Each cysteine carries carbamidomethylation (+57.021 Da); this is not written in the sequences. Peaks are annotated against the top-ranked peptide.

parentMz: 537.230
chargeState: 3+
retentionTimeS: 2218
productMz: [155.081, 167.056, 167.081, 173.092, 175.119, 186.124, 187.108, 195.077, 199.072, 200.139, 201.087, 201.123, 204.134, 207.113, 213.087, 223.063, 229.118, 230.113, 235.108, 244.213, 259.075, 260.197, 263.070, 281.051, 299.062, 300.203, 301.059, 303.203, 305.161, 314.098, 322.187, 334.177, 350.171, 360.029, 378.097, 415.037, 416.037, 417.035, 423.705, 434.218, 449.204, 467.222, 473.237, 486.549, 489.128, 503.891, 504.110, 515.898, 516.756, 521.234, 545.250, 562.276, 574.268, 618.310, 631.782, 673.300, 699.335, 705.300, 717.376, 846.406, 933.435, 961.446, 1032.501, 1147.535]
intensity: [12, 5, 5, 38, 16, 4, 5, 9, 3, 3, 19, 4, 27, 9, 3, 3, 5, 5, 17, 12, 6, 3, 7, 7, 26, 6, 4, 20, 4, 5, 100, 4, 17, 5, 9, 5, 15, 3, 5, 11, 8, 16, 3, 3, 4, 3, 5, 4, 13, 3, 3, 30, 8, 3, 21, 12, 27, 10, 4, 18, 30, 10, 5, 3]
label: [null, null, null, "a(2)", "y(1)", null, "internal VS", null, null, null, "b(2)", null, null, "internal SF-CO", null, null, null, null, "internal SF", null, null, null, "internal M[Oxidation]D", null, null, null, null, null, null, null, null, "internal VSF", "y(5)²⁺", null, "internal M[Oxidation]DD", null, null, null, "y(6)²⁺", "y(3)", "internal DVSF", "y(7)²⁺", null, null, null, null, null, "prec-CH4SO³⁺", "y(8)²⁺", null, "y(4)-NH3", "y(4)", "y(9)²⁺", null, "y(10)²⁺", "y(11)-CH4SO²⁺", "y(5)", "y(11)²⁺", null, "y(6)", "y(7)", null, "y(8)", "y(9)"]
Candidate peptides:
  AEM[Oxidation]DDVSFHQCVR	99%
Modified residues: oxidation on M3; Matched intensity: 51%; Bonds covered: 10 of 12; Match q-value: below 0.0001; Precursor neutral mass: 1608.668 Da; Residues whose order the peaks leave open: A1-E2, C11-V12

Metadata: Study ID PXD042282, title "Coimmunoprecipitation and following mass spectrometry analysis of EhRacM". The specimen is from Entamoeba histolytica HM-1:IMSS. Conditions of this sample: strain: HM-1:IMSS; material: trophozoites; genotype: empty vector (pEhEx-HA mock); treatment: DSP crosslinking; medium: BIS medium; extract: anti-HA co-immunoprecipitation eluate. Protein digestion was performed with trypsin. Acquired on Orbitrap Fusion Lumos.